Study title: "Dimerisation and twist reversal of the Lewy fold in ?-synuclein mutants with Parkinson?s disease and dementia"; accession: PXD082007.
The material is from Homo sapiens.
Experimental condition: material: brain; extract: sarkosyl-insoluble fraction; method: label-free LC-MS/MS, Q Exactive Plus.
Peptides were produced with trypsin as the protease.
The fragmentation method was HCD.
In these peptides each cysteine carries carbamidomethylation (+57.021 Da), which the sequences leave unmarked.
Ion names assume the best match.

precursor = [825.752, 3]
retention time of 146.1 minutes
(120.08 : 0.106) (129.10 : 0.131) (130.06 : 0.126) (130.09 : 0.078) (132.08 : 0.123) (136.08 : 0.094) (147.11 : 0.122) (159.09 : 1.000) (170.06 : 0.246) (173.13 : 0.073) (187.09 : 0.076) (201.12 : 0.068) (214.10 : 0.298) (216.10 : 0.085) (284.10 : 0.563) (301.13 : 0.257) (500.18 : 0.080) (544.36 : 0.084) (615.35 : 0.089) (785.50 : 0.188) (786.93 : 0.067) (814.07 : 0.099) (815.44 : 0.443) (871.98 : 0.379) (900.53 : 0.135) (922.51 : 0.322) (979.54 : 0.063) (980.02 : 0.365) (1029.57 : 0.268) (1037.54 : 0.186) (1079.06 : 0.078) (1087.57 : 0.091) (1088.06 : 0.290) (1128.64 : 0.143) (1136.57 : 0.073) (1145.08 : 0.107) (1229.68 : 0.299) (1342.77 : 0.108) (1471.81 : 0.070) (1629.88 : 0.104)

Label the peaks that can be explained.
129.10 = y1-H2O, 130.09 = y1-NH3, 147.11 = y1, 159.09 = Imm-W, 173.13 = int TV-CO, 201.12 = int TV, 216.10 = int NT, 284.10 = b2-NH3, 301.13 = b2, 500.18 = b4-NH3, 544.36 = y5, 615.35 = y11 2+, 785.50 = y7, 786.93 = y14 2+, 815.44 = y15 2+, 871.98 = y16 2+, 900.53 = y8, 922.51 = y17 2+, 980.02 = y18 2+, 1029.57 = y9, 1037.54 = y19 2+, 1079.06 = y20-H2O 2+, 1088.06 = y20 2+, 1128.64 = y10, 1136.57 = y21-NH3 2+, 1145.08 = y21 2+, 1229.68 = y11, 1342.77 = y12, 1471.81 = y13, 1629.88 = y15

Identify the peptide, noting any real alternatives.
WNTDN(+0.98)TLGTEITVEDQLARGLK
Estimated probability: 98%

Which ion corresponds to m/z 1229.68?
m/z 1229.68: y11, the last 11 residues (TVEDQLARGLK), charge 1+.

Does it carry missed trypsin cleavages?
1 missed: after R19.

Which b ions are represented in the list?
b2.

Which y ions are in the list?
y1, y5, y7, y8, y9, y10, y11, y12, y13, y14, y15, y16, y17, y18, y19, y20 and y21.